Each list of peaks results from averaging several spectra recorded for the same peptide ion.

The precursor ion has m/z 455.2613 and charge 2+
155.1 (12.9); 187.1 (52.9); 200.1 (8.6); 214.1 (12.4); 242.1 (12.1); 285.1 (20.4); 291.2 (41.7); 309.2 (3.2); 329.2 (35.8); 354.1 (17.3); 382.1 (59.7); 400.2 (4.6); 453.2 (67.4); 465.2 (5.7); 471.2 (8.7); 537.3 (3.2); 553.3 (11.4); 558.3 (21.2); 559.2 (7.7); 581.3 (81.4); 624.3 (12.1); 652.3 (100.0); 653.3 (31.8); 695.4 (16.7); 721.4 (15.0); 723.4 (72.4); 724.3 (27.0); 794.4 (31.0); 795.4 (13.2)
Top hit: KAPAAAAAAAP
Confidence: 0.99
Modified residues: none
Molecular formula: C40H68N12O12
Matched intensity: 68%
Cleavages seen: 7 of 10
Order not fixed by the main ion series: K1-A2, P3-A5
Fragment annotation: 187.1 [y2]; 200.1 [b2]; 291.2 [b7++]; 329.2 [y4]; 400.2 [y5]; 471.2 [y6]; 553.3 [a7]; 581.3 [b7]; 624.3 [a8]; 652.3 [b8]; 653.3 [b8 isotope]; 695.4 [a9]; 723.4 [b9]; 724.3 [b9 isotope]; 794.4 [b10]; 795.4 [b10 isotope]

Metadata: The sample under study is from Zea mays. How were the ions fragmented? By HCD. Fragment tolerance: 0.5 m/z.